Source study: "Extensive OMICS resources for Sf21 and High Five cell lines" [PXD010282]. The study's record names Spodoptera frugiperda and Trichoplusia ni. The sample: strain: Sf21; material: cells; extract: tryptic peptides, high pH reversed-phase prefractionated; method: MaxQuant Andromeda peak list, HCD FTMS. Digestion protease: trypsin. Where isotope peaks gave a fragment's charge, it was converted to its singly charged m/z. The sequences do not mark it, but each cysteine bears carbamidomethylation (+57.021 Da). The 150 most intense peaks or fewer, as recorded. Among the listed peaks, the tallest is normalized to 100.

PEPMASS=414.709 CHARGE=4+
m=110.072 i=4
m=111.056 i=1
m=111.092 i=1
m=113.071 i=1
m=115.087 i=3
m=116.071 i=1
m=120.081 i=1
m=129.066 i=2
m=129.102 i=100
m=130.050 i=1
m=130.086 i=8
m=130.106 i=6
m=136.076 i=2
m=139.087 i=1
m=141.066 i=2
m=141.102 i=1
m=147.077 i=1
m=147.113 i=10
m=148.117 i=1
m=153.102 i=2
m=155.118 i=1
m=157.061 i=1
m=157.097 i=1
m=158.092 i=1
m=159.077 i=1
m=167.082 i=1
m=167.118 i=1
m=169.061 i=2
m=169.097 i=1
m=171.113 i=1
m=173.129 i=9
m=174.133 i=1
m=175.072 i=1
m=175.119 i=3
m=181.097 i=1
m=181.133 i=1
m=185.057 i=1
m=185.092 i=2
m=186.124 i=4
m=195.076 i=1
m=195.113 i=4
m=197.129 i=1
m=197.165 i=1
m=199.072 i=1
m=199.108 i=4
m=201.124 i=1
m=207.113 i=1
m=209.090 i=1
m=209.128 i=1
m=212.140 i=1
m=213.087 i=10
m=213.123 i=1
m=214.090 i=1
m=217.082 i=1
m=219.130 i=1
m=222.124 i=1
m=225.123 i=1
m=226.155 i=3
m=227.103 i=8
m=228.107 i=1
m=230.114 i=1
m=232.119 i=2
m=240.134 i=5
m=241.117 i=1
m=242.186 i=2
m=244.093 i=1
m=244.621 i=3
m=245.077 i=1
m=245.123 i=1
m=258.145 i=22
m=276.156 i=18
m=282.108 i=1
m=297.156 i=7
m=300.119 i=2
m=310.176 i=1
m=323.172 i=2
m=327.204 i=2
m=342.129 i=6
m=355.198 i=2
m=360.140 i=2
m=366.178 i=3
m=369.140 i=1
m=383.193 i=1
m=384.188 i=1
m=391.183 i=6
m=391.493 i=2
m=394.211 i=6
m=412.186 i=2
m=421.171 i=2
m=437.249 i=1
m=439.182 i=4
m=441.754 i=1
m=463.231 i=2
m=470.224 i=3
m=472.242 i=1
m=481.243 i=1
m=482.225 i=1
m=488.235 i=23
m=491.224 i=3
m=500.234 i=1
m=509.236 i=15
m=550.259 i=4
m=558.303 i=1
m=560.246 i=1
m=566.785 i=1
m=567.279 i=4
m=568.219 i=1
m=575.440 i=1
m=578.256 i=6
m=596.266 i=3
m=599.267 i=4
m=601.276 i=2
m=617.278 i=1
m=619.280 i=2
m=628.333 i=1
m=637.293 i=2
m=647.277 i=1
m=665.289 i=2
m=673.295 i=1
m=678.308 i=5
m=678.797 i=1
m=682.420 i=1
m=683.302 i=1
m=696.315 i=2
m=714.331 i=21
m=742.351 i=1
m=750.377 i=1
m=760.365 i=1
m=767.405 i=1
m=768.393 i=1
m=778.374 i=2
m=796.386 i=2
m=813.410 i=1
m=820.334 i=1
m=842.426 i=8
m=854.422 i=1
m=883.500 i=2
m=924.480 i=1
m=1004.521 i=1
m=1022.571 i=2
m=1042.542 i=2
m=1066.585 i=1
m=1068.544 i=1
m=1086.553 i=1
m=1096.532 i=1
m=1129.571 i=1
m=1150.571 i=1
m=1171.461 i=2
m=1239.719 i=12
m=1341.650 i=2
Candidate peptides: {"EGKPDSSIKPEPDEK": 0.99}
Modified residues: none
Elemental formula: C70H114N18O28
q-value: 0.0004
From protein: GATA zinc finger domain-containing protein 1 (LOC126911372, A0A2H1V667)
Neutral mass: 1654.807 Da
Order not shown by the fragments: E1-K3, P4-D5, S7-I8
Assignments:
129.102 → y1-H2O
130.086 → y1-NH3
130.106 → y1-H2O isotope
147.113 → y1
148.117 → y1 isotope
159.077 → a2
169.061 → b2-H2O
244.621 → y4++
245.123 → y4++ isotope
258.145 → y2-H2O
276.156 → y2
282.108 → PDS-H2O internal
297.156 → b3-H2O
300.119 → PDS internal
342.129 → EPD internal
355.198 → KPE internal
391.183 → y3
394.211 → b4-H2O
439.182 → PEPD internal
463.231 → b9-NH3++
470.224 → y4-H2O
488.235 → y4
500.234 → PDSSI internal
509.236 → b5-H2O
596.266 → b6-H2O
599.267 → y5-H2O
617.278 → y5
628.333 → PDSSIK internal
683.302 → b7-H2O
696.315 → y6-H2O
714.331 → y6
796.386 → b8-H2O
842.426 → y7
924.480 → b9-H2O
1042.542 → y9
1129.571 → y10
1150.571 → b11-H2O
1341.650 → y12